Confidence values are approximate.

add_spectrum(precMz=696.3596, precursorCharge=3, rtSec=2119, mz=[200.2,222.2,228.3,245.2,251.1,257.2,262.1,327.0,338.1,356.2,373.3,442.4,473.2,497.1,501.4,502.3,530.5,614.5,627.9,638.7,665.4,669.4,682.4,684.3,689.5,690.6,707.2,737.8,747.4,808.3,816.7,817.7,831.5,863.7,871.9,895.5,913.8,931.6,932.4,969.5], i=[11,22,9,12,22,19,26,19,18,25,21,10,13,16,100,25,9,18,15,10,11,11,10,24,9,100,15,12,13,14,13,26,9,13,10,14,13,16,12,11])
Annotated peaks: 690.6: prec-H2O+++, 501.4: y5, 502.3: y5 isotope, 614.5: y6, 931.6: y9, 808.3: y15++, 895.5: b8-H2O, 473.2: b4, 816.7: y8, 932.4: y9 isotope, 737.8: b13++, 638.7: b18+++, 530.5: y10++
Putative IDs: {"ESKQNLNVDKDTTLPASAR": 0.90}
Modified residues: none
Chemical formula: C86H147N27O33
Intensity explained: 46%
Bonds covered: 7 of 18
Species: Homo sapiens
Measured neutral mass: 2086.057 Da

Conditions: Sample: Homo sapiens. Experimental condition: strain: Huh7; material: cell lysate; treatment: immunoprecipitation with anti-PC4 antibody; extract: anti-PC4 immunoprecipitate. Cleaved with trypsin. The instrument in this experiment was Orbitrap Fusion; ions were fragmented by HCD. Fragment m/z values are accurate only to about 0.5.